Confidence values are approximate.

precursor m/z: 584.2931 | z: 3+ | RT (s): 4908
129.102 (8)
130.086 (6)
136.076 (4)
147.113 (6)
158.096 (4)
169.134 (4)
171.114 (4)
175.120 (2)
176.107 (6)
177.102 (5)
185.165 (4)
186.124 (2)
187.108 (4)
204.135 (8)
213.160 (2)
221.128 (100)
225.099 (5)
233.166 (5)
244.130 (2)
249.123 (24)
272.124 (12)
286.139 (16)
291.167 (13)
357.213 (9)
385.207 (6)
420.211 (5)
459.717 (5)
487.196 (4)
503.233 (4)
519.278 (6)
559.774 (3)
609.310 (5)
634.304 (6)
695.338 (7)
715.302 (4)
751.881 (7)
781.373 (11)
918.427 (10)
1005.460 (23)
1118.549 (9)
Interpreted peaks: [(129.102, "y1-18"), (130.086, "y1-17"), (147.113, "y1"), (171.114, "int IG"), (185.165, "int VI-28"), (186.124, "y2-18"), (187.108, "y2-17"), (204.135, "y2"), (213.160, "int VI"), (221.128, "a2"), (225.099, "int SH"), (249.123, "b2"), (272.124, "int GDV"), (286.139, "int IGD"), (291.167, "y3"), (385.207, "int IGDV"), (420.211, "y4"), (459.717, "y8^2+"), (487.196, "int SHFD"), (503.233, "y9^2+"), (519.278, "y5"), (559.774, "y10^2+"), (609.310, "y11^2+"), (634.304, "y6"), (695.338, "y13^2+"), (751.881, "y14^2+"), (781.373, "y7"), (918.427, "y8"), (1005.460, "y9"), (1118.549, "y10")]
Top hit: TFIGDVISHFDVESGK
P(correct): 0.99
Also possible: nothing close
PTMs: none
Matched intensity: 88%
From protein: VWFA domain-containing protein (DPMN_105193, A0A9D4K1N8)
Species: Dreissena polymorpha
Stretches of unproven order: T1-F2, G4-D5

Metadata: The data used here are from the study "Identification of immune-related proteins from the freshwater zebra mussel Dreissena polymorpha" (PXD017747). The analysed material came from Dreissena polymorpha. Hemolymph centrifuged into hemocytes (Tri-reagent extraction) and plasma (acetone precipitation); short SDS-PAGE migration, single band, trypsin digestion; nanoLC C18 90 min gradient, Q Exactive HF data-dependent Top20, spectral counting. The digest was prepared with trypsin. For these measurements the instrument was Q Exactive HF.